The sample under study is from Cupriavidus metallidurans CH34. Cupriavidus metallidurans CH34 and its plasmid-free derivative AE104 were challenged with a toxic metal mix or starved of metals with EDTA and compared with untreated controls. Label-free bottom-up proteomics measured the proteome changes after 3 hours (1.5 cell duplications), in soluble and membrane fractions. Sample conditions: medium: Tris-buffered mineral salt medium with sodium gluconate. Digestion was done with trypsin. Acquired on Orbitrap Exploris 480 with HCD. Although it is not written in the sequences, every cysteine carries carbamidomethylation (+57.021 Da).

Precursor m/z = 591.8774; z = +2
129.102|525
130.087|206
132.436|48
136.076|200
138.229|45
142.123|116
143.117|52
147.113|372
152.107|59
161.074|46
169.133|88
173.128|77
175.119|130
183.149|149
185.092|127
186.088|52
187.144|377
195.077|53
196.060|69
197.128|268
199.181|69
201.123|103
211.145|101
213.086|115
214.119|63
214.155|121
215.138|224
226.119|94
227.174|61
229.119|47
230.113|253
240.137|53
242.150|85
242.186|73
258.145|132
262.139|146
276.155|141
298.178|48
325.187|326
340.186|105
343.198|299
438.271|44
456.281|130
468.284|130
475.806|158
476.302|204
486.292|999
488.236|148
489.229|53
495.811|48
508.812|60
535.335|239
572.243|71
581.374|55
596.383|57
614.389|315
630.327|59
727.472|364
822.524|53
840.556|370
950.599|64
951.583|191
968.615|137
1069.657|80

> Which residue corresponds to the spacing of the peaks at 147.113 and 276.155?
Delta = 129.042; match: glutamate (E) (residue mass 129.043).

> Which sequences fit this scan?
1. LTQLLKPLEK [secure, 99%]

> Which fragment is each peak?
y1-H2O 129.10
y1-NH3 130.09
y1 147.11
internal-PL-CO 183.15
a2 187.14
b2-H2O 197.13
internal-LL-CO 199.18
internal-PL 211.15
internal-QL-CO 214.16
b2 215.14
internal-LL 227.17
internal-TQ 230.11
internal-QL 242.15
internal-LK 242.19
y2-H2O 258.15
y2 276.16
b3-H2O 325.19
internal-PLE 340.19
b3 343.20
b4-H2O 438.27
b4 456.28
y4-H2O 468.28
y8-H2O++ 475.81
y8-NH3++ 476.30
y4 486.29
y9++ 535.34
y5-H2O 596.38
y5 614.39
y6 727.47
y7 840.56
y8-H2O 950.60
y8-NH3 951.58
y8 968.62
y9 1069.66

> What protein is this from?
Signal recognition particle receptor FtsY (ftsY, Q1LRQ9), residues 122 to 131.

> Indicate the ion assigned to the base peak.
The peak at m/z 486.292 belongs to y4, i.e. the last 4 residues (PLEK), charge 1+.